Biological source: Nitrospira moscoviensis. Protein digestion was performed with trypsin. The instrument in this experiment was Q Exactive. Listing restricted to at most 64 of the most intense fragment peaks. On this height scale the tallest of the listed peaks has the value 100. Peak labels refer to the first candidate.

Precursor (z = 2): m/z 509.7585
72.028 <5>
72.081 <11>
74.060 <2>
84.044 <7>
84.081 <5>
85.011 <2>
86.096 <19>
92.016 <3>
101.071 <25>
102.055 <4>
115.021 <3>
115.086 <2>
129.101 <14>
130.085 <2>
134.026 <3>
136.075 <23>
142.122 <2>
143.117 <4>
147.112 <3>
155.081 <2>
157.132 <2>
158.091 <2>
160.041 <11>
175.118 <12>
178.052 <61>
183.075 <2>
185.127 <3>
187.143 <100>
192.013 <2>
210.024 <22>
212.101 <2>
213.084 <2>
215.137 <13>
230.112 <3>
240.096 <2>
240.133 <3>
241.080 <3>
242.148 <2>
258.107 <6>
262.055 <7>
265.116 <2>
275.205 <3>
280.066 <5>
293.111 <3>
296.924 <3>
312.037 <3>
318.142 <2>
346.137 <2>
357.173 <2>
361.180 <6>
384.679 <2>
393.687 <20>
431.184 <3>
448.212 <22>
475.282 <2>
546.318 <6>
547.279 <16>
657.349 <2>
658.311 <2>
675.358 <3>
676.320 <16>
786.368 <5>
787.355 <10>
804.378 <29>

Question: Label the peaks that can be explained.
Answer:
* 175.118 = y1
* 361.180 = y3
* 448.212 = y4
* 547.279 = y5
* 676.320 = y6
* 804.378 = y7
* 215.137 = b2
* 158.091 = y1-17
* 431.184 = y4-17
* 658.311 = y6-18
* 786.368 = y7-18
* 787.355 = y7-17
* 393.687 = y7-18^2+
* 74.060 = a1
* 187.143 = a2
* 230.112 = int QE-28
* 240.096 = int QE-18
* 242.148 = int IQ
* 258.107 = int QE
* 357.173 = int QEV
* 72.081 = imm. V
* 84.044 = imm. E-18
* 86.096 = imm. L/I
* 101.071 = imm. Q
* 102.055 = imm. E

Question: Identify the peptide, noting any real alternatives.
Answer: TIQEVSGER 0.99

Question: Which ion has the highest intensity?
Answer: m/z 187.143 = a2; the first 2 residues (TI), charge 1+, minus CO.

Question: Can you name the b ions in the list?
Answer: b2.